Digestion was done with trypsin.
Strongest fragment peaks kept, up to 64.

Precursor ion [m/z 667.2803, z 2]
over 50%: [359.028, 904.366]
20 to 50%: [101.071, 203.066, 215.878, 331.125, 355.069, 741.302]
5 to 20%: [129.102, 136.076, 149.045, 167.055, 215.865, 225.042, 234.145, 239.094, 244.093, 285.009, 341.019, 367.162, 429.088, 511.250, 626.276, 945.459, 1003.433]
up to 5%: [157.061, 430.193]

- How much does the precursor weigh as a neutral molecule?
  With 1.00728 as the proton mass, (m/z − 1.00728) × 2 = 1332.546 Da.

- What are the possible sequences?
  SDQVYDDGGYSK, near certain

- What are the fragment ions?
  imm. Q: 101.071
y1-H2O: 129.102
imm. Y: 136.076
b2: 203.066
y2: 234.145
b3: 331.125
b4: 430.193
y5: 511.250
y6: 626.276
y7: 741.302
y8: 904.366
y9: 1003.433